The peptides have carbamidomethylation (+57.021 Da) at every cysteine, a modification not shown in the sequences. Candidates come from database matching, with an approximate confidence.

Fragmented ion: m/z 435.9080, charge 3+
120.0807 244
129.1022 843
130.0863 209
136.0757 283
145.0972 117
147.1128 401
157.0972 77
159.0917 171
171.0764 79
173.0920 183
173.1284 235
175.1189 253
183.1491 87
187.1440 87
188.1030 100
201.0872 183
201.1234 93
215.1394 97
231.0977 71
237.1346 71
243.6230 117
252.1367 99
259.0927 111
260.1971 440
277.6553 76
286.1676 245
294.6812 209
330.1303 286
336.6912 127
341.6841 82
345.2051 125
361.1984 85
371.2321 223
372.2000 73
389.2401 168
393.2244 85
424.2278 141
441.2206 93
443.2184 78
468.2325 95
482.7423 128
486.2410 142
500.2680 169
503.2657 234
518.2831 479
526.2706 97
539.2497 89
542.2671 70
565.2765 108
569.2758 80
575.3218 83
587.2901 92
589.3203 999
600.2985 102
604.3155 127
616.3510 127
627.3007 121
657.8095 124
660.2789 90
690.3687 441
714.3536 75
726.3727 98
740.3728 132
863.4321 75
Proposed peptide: KKMDLTAEELK
Conf.: almost certain, 99%
Mods: none
Elemental formula: C56H100N14O19S
Precursor error: +0.9 ppm
Order not shown by the fragments: M3-D4
Identified fragments: 589.3203 = y5, 129.1022 = b2(2+), 518.2831 = y4, 690.3687 = y6, 260.1971 = y2, 147.1128 = y1, 330.1303 = internal AEE, 503.2657 = b4, 371.2321 = y3-H2O, 130.0863 = y1-NH3, 201.0872 = internal AE, 173.0920 = internal TA, 500.2680 = y4-H2O, 389.2401 = y3, 486.2410 = b4-NH3, 616.3510 = b5, 145.0972 = internal TA-CO, 243.6230 = b4-NH3(2+), 259.0927 = internal EE, 252.1367 = b4(2+), 215.1394 = internal LT, 187.1440 = internal LT-CO, 393.2244 = y7-H2O(2+), 231.0977 = internal EE-CO

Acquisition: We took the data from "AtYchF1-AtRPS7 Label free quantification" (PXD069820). Material from Arabidopsis thaliana was analysed. Conditions of this sample: material: whole seedlings; time: 11 days old. Cleaved with trypsin. Tandem mass spectra were obtained on Orbitrap Fusion Lumos by means of HCD fragmentation.